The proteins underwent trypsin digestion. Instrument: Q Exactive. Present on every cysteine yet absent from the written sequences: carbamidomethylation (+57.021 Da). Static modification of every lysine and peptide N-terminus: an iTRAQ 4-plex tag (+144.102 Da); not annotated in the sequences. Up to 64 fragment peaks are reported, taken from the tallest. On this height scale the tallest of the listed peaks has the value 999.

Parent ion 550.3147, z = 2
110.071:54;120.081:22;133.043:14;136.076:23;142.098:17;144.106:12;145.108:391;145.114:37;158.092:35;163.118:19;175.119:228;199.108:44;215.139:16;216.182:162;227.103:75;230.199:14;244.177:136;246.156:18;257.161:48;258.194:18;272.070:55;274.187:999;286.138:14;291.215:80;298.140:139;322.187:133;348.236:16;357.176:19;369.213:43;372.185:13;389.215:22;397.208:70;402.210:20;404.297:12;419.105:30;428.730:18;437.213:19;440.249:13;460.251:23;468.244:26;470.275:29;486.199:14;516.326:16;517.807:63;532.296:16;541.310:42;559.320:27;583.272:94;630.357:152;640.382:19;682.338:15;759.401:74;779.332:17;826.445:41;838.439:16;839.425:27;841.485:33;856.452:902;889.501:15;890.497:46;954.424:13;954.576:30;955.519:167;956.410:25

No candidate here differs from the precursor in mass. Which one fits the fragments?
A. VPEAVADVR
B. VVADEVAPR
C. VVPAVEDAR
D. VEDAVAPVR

It's A: VPEAVADVR. b and y ions matched to peaks: 14 for A, 4 for B, 5 for C and 6 for D.

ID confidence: 0.99
Fragment annotation: 145.108 [whole tag], 158.092 [y1-17], 175.119 [y1], 199.108 [int. PE-28], 216.182 [a1], 227.103 [int. PE], 244.177 [b1], 257.161 [y2-17], 274.187 [y2], 286.138 [int. VAD], 298.140 [int. PEA], 357.176 [int. AVAD], 372.185 [y3-17], 389.215 [y3], 397.208 [int. PEAV], 428.730 [y8(2+)], 460.251 [y4], 468.244 [int. PEAVA], 470.275 [b3], 541.310 [b4], 559.320 [y5], 583.272 [int. PEAVAD], 630.357 [y6], 640.382 [b5], 759.401 [y7], 826.445 [b7], 838.439 [y8-18], 839.425 [y8-17], 856.452 [y8]